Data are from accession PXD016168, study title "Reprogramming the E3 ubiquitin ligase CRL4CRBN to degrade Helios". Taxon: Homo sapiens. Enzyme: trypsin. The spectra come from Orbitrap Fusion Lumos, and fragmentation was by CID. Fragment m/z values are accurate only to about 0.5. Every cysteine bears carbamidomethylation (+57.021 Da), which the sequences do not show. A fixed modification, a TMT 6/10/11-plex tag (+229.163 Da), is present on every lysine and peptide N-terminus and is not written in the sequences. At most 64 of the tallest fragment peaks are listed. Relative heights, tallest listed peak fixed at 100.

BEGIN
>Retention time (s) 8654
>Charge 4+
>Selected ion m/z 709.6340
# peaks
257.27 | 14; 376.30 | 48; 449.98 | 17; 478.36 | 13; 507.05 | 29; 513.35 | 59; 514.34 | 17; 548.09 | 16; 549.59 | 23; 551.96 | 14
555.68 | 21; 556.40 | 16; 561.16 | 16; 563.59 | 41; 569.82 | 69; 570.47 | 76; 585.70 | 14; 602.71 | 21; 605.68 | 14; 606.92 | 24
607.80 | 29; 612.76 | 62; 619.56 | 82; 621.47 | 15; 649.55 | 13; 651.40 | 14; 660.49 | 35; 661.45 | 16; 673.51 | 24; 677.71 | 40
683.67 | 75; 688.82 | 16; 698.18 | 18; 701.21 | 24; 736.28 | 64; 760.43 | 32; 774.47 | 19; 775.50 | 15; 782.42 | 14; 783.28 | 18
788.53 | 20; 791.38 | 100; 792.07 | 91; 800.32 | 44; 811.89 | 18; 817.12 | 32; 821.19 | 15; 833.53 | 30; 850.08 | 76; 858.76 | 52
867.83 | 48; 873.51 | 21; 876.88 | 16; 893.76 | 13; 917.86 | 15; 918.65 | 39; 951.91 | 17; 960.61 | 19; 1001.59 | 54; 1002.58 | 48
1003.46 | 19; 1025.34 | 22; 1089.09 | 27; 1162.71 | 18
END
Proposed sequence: TWENIQHVQGPLTWQQFHK
Estimated probability: 99%
Could also be: none close
Calculated monoisotopic mass: 2834.5022 Da
Error: +1.6 ppm
Share of listed intensity explained: 40%
Cleavages seen: 12 of 18
From protein: Mediator of RNA polymerase II transcription subunit 13-like (MED13L, Q71F56)
Species: Homo sapiens
Neutral mass: 2834.507 Da
Annotated peaks: 376.30 y1, 513.35 y2, 257.27 y2++, 660.49 y3, 788.53 y4, 551.96 y6++, 736.28 y10++, 800.32 y11++, 612.76 y13+++, 873.51 b5, 1001.59 b6, 569.82 b7++, 619.56 b8++, 683.67 b9++, 817.12 b12++, 867.83 b13++, 960.61 b14++, 760.43 b4 or b11++, 514.34 y2 isotope, 661.45 y3 isotope